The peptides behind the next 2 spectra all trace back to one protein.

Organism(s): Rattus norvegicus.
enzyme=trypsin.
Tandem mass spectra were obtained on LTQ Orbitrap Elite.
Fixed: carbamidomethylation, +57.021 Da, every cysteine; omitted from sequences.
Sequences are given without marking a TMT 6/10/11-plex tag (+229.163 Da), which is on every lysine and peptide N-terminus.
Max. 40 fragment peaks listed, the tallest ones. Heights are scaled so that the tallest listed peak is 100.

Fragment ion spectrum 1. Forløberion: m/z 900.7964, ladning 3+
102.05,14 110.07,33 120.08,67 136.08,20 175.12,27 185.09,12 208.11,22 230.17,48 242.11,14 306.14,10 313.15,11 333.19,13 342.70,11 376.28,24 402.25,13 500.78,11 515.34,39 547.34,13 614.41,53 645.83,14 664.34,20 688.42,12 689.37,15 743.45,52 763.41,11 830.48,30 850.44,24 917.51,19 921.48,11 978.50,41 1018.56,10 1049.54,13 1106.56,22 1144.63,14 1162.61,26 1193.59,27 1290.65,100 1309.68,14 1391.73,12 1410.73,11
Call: ATLVESSTSGFTPSGAGASVSMIASR, very strong, 99%
Peak annotations:
102.05  imm E
120.08  imm F
175.12  y1
185.09  internal-PS
230.17  tag ion
242.11  internal-PSG
306.14  internal-GFT
313.15  internal-PSGA
333.19  y3
402.25  b2
515.34  b3
614.41  b4
645.83  y14^2
664.34  y6
743.45  b5
763.41  y7
830.48  b6
850.44  y8
917.51  b7
921.48  y9
978.50  y10
1018.56  b8
1049.54  y11
1106.56  y12
1162.61  b10
1193.59  y13
1290.65  y14
1309.68  b11
1410.73  b12

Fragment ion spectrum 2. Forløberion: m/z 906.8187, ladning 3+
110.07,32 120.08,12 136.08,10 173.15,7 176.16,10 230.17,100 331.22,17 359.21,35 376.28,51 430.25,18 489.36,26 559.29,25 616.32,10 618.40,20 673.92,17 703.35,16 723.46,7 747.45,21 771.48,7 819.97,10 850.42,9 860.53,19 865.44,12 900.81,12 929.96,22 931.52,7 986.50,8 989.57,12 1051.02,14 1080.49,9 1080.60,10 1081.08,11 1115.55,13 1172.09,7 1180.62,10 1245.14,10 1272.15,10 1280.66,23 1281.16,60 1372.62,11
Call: EAEGSFTEYEKEIEELK, very strong, 99%
Peak annotations:
120.08  imm F
136.08  imm Y
230.17  tag ion
331.22  a1
359.21  b1
376.28  y1
430.25  b2
489.36  y2
559.29  b3
616.32  b4
618.40  y3
673.92  y7^2
703.35  b5
747.45  y4
819.97  y9^2
850.42  b6
860.53  y5
865.44  b11^2
900.81  precursor-H2O^3
929.96  b12^2
986.50  b13^2
989.57  y6
1051.02  b14^2
1115.55  b15^2
1172.09  b16^2
1180.62  y16^2
1372.62  b10

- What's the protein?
  Nuclear autoantigenic sperm protein (Nasp, Q66HD3).

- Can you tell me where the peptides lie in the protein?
  EAEGSFTEYEKEIEELK (615-631), ATLVESSTSGFTPSGAGASVSMIASR (660-685).

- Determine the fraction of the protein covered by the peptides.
  Of the 776 residues in the protein, the peptides cover 43, or 6%.